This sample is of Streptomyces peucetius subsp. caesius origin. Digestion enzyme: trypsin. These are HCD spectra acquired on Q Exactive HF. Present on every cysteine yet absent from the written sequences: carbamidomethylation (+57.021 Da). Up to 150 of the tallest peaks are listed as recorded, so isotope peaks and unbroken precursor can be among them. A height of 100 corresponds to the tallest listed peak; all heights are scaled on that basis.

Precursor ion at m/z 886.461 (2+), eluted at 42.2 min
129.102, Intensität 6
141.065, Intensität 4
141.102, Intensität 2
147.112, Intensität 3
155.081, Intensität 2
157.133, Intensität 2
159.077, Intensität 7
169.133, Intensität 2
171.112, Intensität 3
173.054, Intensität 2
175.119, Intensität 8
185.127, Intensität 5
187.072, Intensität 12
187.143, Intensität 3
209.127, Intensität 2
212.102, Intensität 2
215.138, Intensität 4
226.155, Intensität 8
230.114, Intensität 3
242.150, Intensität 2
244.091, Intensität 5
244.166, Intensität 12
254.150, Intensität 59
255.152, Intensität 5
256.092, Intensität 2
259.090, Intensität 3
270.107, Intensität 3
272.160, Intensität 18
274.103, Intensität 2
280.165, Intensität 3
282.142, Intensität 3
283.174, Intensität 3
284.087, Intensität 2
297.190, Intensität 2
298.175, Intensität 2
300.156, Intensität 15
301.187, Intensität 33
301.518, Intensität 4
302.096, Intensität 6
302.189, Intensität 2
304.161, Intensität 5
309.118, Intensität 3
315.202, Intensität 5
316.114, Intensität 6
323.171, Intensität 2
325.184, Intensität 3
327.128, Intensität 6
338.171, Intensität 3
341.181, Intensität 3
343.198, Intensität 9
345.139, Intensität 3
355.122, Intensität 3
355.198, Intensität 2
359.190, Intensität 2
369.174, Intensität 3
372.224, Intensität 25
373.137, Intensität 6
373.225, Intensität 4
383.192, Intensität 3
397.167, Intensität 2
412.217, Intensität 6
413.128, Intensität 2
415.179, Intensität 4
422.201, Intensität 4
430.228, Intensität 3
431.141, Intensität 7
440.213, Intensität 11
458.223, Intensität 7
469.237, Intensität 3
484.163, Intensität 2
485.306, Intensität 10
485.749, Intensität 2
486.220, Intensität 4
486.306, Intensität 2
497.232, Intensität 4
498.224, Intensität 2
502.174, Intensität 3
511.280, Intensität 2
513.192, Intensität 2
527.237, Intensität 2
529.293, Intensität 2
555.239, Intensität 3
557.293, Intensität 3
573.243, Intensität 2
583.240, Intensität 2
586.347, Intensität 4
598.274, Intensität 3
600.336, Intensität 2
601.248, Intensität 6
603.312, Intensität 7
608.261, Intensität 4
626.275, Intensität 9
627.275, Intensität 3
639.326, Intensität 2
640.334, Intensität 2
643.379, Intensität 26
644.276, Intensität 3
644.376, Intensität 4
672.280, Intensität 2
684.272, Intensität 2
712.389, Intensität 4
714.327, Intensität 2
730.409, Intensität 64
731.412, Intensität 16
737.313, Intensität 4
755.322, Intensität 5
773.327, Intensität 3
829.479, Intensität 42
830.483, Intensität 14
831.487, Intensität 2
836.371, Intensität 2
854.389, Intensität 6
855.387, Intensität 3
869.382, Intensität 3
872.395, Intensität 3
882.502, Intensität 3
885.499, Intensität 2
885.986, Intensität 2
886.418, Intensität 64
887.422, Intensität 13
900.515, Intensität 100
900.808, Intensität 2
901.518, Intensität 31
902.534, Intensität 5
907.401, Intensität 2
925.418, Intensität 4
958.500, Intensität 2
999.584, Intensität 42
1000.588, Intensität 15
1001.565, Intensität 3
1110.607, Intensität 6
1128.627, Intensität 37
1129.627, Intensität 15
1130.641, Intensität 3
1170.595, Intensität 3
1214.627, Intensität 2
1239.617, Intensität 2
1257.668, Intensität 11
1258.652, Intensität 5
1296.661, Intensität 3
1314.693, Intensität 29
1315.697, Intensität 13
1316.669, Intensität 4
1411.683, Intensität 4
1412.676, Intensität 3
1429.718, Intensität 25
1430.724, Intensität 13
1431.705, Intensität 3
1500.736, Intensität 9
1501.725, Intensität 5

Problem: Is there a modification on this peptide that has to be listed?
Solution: No, nothing to report.

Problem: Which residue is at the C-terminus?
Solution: Lysine, symbol K.

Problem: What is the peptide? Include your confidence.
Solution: GTLADGEEVAVSGTLAGPK, probability 0.99

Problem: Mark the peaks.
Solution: 129.102 [y1-H2O], 141.065 [b2-H2O], 147.112 [y1], 155.081 [internal GP], 157.133 [internal LA-CO], 159.077 [b2], 171.112 [internal VA], 173.054 [internal DG], 185.127 [internal LA], 187.072 [internal AD], 187.143 [internal TL-CO], 215.138 [internal TL], 226.155 [y2-H2O], 242.150 [internal LAG], 244.091 [internal ADG], 244.166 [y2], 254.150 [b3-H2O], 255.152 [b3-H2O M+1], 259.090 [internal EE], 272.160 [b3], 283.174 [y3-H2O], 284.087 [internal DGE-H2O], 300.156 [internal LAD], 301.187 [y3], 302.096 [internal DGE], 302.189 [y3 M+1], 315.202 [a4], 316.114 [internal GEE], 325.184 [b4-H2O], 343.198 [b4], 355.198 [y4-NH3], 359.190 [internal SGTL], 372.224 [y4], 373.137 [internal ADGE], 373.225 [y4 M+1], 415.179 [internal GEEV], 430.228 [a5], 431.141 [internal DGEE], 440.213 [b5-H2O], 458.223 [b5], 485.306 [y5], 486.306 [y5 M+1], 497.232 [b6-H2O], 626.275 [b7-H2O], 627.275 [b7-H2O M+1], 643.379 [y7], 730.409 [y8], 731.412 [y8 M+1], 755.322 [b8-H2O], 773.327 [b8], 829.479 [y9], 830.483 [y9 M+1], 831.487 [y9 M+2], 854.389 [b9-H2O], 855.387 [b9-H2O M+1], 872.395 [b9], 882.502 [y10-H2O], 900.515 [y10], 901.518 [y10 M+1], 925.418 [b10-H2O], 999.584 [y11], 1000.588 [y11 M+1], 1110.607 [y12-H2O], 1128.627 [y12], 1129.627 [y12 M+1], 1130.641 [y12 M+2], 1257.668 [y13], 1314.693 [y14], 1315.697 [y14 M+1], 1429.718 [y15], 1430.724 [y15 M+1]

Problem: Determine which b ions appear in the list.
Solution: b2, b3, b4, b5, b8 and b9.

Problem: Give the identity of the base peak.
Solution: Peak m/z 900.515 -> y10: the last 10 residues (AVSGTLAGPK), charge 1+.

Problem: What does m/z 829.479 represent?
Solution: That's y9 at m/z 829.479, in other words the last 9 residues (VSGTLAGPK), charge 1+.

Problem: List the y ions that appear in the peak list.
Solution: y1, y2, y3, y4, y5, y7, y8, y9, y10, y11, y12, y13, y14 and y15.